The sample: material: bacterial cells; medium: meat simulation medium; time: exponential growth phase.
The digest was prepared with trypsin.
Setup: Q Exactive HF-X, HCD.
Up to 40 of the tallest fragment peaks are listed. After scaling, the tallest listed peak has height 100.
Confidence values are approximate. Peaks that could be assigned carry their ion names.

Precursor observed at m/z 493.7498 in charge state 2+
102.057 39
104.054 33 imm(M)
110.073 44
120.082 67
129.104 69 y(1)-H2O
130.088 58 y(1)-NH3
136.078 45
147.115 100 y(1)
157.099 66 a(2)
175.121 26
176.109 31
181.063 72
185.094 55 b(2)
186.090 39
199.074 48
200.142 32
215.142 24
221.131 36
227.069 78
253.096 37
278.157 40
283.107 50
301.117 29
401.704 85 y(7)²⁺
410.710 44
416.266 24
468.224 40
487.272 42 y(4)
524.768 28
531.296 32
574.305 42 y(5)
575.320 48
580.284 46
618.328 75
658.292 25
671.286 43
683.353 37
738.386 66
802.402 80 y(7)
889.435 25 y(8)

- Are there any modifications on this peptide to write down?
  Negative.

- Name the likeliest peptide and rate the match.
  PSPMSPWGK 0.99

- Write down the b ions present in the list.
  b2.

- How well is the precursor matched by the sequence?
  The expected m/z is 493.7418, making the error +16.1 ppm.

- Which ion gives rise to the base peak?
  Peak m/z 147.115 -> y(1): the last residue (K), charge 1+.